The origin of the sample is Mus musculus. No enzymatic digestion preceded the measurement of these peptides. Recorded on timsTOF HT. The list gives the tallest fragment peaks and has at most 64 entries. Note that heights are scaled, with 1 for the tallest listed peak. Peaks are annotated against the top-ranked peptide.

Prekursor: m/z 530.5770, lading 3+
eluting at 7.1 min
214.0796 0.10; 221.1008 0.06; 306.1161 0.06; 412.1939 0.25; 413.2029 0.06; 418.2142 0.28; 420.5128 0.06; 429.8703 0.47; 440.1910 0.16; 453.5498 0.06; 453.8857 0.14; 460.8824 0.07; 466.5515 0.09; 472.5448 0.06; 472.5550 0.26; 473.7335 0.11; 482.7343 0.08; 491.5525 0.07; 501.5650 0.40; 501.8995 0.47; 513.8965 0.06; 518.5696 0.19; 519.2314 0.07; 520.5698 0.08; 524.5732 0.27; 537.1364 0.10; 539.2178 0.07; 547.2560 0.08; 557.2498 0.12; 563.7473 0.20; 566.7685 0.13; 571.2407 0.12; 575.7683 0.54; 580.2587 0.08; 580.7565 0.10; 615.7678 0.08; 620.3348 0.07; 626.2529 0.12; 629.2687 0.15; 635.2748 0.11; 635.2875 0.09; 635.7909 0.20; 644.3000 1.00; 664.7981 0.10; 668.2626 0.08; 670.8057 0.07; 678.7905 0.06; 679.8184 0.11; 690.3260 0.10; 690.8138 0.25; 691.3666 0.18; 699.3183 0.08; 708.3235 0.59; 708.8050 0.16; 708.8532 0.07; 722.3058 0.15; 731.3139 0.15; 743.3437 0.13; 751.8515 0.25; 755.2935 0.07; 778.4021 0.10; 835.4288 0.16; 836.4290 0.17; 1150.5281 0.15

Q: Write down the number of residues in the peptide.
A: 15 residues long.

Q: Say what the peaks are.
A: 620.3348 = y4 | 691.3666 = y5 | 778.4021 = y6 | 835.4288 = y7 | 418.2142 = y7^2 | 482.7343 = y8^2 | 547.2560 = y9^2 | 1150.5281 = y10 | 575.7683 = y10^2 | 644.3000 = y11^2 | 679.8184 = y12^2 | 453.5498 = y12^3 | 708.3235 = y13^2 | 472.5550 = y13^3 | 751.8515 = y14^2 | 501.5650 = y14^3 | 440.1910 = b5 | 626.2529 = b7 | 755.2935 = b8 | 563.7473 = b12^2 | 629.2687 = b13^2 | 722.3058 = b14^2 | 473.7335 = y8-H2O^2 | 566.7685 = y10-H2O^2 | 635.2875 = y11-H2O^2 | 635.7909 = y11-NH3^2 | 670.8057 = y12-H2O^2 | 699.3183 = y13-H2O^2 | 743.3437 = y14-NH3^2 | 214.0796 = b3-H2O | 412.1939 = a5 | 524.5732 = parent-H2O^3 | 501.8995 = y14^3 iso1 | 836.4290 = y7 iso1

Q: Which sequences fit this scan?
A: SSGAHGEEGSARMWK
Probability correct: 0.99
Alternative assignments: none